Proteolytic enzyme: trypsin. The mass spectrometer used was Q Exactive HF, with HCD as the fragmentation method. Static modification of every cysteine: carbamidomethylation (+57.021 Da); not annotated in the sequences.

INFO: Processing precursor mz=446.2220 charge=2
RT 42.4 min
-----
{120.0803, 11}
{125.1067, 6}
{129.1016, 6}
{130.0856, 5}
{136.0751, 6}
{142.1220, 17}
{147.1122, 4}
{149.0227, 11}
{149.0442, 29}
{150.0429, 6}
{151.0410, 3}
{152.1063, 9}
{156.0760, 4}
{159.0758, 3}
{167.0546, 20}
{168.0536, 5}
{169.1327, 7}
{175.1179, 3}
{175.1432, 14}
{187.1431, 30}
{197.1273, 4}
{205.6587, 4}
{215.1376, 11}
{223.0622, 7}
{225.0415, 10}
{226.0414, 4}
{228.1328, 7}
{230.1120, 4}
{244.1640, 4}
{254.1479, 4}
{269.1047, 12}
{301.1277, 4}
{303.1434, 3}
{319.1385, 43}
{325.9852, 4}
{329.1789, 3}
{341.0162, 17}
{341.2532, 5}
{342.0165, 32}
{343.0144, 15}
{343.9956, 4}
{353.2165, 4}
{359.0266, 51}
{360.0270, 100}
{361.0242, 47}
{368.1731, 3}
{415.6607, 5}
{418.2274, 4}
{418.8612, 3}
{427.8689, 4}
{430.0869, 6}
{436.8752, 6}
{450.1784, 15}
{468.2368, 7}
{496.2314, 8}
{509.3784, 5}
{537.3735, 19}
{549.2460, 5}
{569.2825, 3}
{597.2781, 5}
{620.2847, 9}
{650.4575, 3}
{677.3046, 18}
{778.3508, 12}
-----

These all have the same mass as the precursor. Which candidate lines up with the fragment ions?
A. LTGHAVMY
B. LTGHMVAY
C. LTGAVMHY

The peptide is LTGAVMHY (C). b and y ions matched in the spectrum: 4 for A, 4 for B and 7 for C.

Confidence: 99%
Peak labels: immonium Y = 136.0751, a2 = 187.1431, b2-18 = 197.1273, b2 = 215.1376, int(GAV) = 228.1328, int(TGA) = 230.1120, a3 = 244.1640, b3-18 = 254.1479, y2-18 = 301.1277, y2 = 319.1385, int(TGAV) = 329.1789, int(VMH) = 368.1731, y3 = 450.1784, y4 = 549.2460, y5 = 620.2847, y6 = 677.3046, y7 = 778.3508